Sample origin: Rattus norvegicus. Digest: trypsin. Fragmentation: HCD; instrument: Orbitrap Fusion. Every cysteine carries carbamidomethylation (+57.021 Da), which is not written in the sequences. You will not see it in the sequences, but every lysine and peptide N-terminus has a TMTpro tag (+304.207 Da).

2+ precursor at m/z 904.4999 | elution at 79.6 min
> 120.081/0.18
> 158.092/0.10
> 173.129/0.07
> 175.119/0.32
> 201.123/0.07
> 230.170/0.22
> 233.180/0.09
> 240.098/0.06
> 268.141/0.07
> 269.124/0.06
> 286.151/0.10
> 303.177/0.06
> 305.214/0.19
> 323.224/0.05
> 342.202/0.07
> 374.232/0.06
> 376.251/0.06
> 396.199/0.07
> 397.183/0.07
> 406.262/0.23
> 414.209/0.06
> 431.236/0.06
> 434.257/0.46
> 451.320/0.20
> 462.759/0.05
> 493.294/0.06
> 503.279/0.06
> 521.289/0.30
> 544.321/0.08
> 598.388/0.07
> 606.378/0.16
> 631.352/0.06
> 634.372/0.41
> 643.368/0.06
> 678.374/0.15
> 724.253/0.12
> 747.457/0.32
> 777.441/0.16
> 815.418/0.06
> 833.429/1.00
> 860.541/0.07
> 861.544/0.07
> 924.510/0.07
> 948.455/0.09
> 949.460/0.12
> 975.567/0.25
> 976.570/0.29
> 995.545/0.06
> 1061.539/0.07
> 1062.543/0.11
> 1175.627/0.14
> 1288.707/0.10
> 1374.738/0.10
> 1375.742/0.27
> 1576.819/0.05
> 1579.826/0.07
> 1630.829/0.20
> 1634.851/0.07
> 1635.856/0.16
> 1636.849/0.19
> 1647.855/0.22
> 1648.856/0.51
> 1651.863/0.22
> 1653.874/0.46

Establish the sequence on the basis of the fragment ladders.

Precursor record: m/z 904.4999 | charge 2+ | neutral mass 1806.985 Da.

y ladder, read from the C-terminal end, beginning with water plus a proton (19.018):
y1 175.119: +156.101 = R
y2 303.177: +128.058 = Q
y3 431.236: +128.059 = Q
y4 544.321: +113.085 = L/I
y5 631.352: +87.031 = S
y7 833.429: +202.077 = a gap (could be A + M, or D + S, or T + T, in either order)
y8 948.455: +115.026 = D
y9 1061.539: +113.084 = L/I
y? 1374.738: +313.199 = an unresolved gap
Intact peptide (MH+) less the final y ion: 433.25 = E with the terminal +304.21

b ions: N-terminus first, starting mass one proton (1.007):
b1 434.257: +433.250 = E with the terminal +304.21
b2 521.289: +87.032 = S
b3 634.372: +113.083 = L/I
b4 747.457: +113.085 = L/I
b5 860.541: +113.084 = L/I
b6 975.567: +115.026 = D

The steps fix ESLLLD(202.077 Da)SLQQR, where a mass stands for residues that they leave open. Leu and Ile weigh the same, so both are written L.

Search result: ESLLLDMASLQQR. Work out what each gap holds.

202.077 = MA (calculated 202.078)
The peptide's calculated mass is 1806.983 Da.

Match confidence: 99%
Peak labels:
175.12  y1
303.18  y2
431.24  y3
544.32  y4
631.35  y5
833.43  y7
948.46  y8
1061.54  y9
1374.74  y12
434.26  b1
521.29  b2
634.37  b3
747.46  b4
860.54  b5
975.57  b6
158.09  y1-NH3
286.15  y2-NH3
414.21  y3-NH3
815.42  y7-H2O
503.28  b2-H2O
406.26  a1
493.29  a2
606.38  a3
173.13  int SL-CO
201.12  int SL
342.20  int LLD
305.21  tag ion
976.57  b6 M+1